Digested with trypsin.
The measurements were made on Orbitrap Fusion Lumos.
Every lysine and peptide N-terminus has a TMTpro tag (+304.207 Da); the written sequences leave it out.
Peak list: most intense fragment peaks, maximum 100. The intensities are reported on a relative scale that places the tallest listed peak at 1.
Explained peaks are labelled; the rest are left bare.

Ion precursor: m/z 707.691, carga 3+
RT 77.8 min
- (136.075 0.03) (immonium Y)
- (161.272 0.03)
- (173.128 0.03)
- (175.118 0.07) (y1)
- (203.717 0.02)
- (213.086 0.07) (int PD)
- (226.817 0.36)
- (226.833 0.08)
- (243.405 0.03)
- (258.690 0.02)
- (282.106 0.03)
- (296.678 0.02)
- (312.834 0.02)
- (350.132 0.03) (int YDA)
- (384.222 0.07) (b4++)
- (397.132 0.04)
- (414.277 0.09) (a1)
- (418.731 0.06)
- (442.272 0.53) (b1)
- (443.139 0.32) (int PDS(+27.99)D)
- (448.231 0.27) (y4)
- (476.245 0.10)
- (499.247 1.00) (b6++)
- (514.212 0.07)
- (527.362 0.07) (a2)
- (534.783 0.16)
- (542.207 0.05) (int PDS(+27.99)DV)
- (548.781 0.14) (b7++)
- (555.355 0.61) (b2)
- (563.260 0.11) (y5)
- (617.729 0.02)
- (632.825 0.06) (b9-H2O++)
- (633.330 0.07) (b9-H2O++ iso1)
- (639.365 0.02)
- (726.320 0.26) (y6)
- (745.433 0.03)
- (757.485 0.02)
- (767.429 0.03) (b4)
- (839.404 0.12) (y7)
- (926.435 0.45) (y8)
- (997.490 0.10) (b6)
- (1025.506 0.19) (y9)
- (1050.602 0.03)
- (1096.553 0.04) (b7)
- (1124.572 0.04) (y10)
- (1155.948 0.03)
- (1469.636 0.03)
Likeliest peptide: HLPDS(+27.99)DVVSIYDAAMR
Confidence in the match: fairly high
Runners-up: -
Modified residues: formylation on S5
Share of listed intensity explained: 79%
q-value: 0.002
Measured neutral mass: 2120.051 Da